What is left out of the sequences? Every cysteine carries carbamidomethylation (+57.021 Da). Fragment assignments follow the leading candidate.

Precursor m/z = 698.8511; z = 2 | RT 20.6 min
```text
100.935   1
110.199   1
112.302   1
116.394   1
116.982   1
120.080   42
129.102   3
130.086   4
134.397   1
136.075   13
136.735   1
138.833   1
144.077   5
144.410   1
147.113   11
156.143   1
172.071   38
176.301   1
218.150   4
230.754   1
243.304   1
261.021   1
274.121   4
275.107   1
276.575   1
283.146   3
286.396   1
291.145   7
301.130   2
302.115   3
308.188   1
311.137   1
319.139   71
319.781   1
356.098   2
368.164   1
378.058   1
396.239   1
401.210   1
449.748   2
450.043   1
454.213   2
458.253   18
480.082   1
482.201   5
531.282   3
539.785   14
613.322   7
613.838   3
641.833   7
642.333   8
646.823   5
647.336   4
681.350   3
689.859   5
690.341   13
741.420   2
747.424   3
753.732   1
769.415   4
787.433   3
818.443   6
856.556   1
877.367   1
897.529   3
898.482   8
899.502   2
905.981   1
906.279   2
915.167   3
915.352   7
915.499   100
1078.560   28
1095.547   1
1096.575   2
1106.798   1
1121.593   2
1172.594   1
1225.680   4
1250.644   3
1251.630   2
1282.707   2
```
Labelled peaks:
m/z 147.113: y1+
m/z 218.150: y2+
m/z 818.443: y8+
m/z 915.499: y9+
m/z 458.253: y9++
m/z 1078.560: y10+
m/z 539.785: y10++
m/z 613.322: y11++
m/z 641.833: y12++
m/z 172.071: b2+
m/z 319.139: b3+
m/z 482.201: b4+
m/z 129.102: y1-H2O+
m/z 130.086: y1-NH3+
m/z 401.210: y8-NH3++
m/z 301.130: b3-H2O+
m/z 302.115: b3-NH3+
m/z 144.077: a2+
m/z 291.145: a3+
m/z 690.341: precursor-NH3++
m/z 283.146: internal FY-CO
m/z 311.137: internal FY
m/z 120.080: imm. F
m/z 136.075: imm. Y
m/z 642.333: y12++ iso1
Shortlist:
1. NGFYPATRGNTAK (high)
Modified residues: none; Intensity explained: 77%; Bonds covered: 7 of 12; Protein match: Complement factor H (CFH, P08603); Residues: 296-308; Taxon: Homo sapiens

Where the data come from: Sample source (organism): Homo sapiens. The sample was digested using trypsin. Fragmentation method: HCD.